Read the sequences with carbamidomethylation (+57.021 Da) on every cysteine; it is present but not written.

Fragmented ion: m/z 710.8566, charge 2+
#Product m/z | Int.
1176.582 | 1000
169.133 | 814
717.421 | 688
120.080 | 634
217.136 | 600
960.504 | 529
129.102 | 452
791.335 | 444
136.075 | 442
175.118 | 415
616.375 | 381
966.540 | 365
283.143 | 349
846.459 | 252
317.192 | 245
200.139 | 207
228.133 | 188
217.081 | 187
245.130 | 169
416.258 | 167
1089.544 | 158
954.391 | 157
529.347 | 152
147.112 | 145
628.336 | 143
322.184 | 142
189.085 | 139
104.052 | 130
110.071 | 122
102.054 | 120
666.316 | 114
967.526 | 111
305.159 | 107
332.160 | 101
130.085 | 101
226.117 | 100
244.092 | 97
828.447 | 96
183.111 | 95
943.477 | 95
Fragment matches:
ion	m/z
imm(E)	102.054
imm(M)	104.052
y1+	175.118
int. TS	189.085
int. SE	217.081
a2+	217.136
int. EN	244.092
b2+	245.130
y3+	317.192
b3+	332.160
y4+	416.258
y5+	529.347
y6+	616.375
y7+	717.421
y8-H2O+	828.447
y8+	846.459
y9-NH3+	943.477
y9+	960.504
y10+	1089.544
y11+	1176.582
Interpretation: LMSENETSLVAAR
Confidence: very strong
Alternatives: none found
Mods: none
Intensity explained: 52%
Backbone bonds with an ion: 10 of 12
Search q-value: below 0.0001
Observed mass: 1419.699 Da
Residues the ladder does not order: L1-M2

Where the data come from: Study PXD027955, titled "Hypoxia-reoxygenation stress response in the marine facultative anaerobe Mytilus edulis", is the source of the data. The origin of the sample is Mytilus edulis. Experimental condition: material: digestive gland mitochondria; extract: phosphoprotein enrichment; treatment: hypoxia-reoxygenation (10 min anoxia, 15 min reoxygenation). Peptides were generated by digestion with trypsin. Measured on Q Exactive.